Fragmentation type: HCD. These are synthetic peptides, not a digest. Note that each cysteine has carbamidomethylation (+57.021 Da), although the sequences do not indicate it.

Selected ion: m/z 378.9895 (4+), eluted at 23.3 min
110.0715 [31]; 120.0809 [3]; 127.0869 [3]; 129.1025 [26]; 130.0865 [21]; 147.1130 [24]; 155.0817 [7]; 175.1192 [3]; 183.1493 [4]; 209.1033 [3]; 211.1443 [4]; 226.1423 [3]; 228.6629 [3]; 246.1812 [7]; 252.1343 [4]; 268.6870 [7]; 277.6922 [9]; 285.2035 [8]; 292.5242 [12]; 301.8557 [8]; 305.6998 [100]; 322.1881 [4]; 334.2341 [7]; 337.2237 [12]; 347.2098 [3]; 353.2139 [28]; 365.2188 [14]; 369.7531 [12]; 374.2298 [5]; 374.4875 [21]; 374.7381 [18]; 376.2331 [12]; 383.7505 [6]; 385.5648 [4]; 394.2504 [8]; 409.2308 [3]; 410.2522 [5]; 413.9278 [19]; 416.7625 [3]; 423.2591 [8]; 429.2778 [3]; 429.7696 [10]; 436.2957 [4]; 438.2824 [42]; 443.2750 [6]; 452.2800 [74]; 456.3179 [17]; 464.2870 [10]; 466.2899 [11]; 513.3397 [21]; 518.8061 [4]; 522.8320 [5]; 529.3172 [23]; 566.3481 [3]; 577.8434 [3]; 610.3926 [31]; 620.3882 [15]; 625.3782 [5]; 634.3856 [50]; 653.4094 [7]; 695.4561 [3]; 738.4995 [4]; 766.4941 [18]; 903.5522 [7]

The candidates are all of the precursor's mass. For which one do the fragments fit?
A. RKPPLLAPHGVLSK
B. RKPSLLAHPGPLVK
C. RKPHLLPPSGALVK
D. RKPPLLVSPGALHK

B - RKPSLLAHPGPLVK. Matching the b and y ions to the spectrum gives 4 for A, 25 for B, 9 for C and 4 for D.

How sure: firm
Ion assignments:
y6^2	305.6998
b8^2	452.2800
b12^2	634.3856
immonium H	110.0715
y6	610.3926
b10^3	353.2139
y1-H2O	129.1025
y1	147.1130
b10^2	529.3172
y1-NH3	130.0865
y5	513.3397
prec-H2O^4	374.4875
prec-H2O^4 13C	374.7381
b7	766.4941
y4	456.3179
internal PGPL	365.2188
y9^2	466.2899
internal PGPLV	464.2870
b8^3	301.8557
b2	285.2035
b12^3	423.2591
y2	246.1812
internal PG	155.0817
b8	903.5522
b8-H2O^2	443.2750
b7^2	383.7505
y7^2	374.2298
b12-H2O^2	625.3782
y12^3	410.2522
y10^2	522.8320
internal PL-CO	183.1493
a7	738.4995
internal LAH	322.1881
internal PGP	252.1343
internal PL	211.1443
b11^3	385.5648
y4^2	228.6629
internal AH	209.1033
y11^2	566.3481
b11^2	577.8434
b4-H2O^2	226.1423
internal PG-CO	127.0869
b6	695.4561